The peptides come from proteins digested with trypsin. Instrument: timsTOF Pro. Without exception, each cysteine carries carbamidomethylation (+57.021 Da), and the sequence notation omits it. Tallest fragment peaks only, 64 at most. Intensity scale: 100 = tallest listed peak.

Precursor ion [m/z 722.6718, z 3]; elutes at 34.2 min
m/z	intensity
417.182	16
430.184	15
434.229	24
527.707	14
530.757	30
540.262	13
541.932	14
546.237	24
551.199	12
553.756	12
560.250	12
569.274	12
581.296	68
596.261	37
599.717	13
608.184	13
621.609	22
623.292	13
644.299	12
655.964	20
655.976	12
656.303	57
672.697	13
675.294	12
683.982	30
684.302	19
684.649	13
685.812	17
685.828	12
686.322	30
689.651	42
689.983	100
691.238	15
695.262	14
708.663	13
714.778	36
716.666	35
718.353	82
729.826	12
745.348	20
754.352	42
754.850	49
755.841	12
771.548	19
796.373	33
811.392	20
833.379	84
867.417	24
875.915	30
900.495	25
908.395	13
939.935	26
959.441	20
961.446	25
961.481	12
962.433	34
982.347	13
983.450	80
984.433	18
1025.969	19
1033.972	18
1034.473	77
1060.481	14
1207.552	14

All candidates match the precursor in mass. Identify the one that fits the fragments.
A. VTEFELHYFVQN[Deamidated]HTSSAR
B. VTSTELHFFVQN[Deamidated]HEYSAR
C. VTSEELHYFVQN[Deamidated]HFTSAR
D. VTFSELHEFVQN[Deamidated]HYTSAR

C, which is VTSEELHYFVQN[Deamidated]HFTSAR.

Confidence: 98%
Annotation: y4 434.23, y9(2+) 530.76, b5 546.24, b9(2+) 553.76, y5 581.30, y16(3+) 655.96, y11(2+) 685.83, y17(3+) 689.65, y17(3+) iso1 689.98, precursor-H2O(3+) 716.67, y6 718.35, y12-H2O(2+) 745.35, y12(2+) 754.35, y12(2+) iso1 754.85, b7 796.37, y7 833.38, b15-H2O(2+) 908.40, y15(2+) 939.94, b8 959.44, y8 961.45, y16(2+) 983.45, y17(2+) 1033.97, y10 1207.55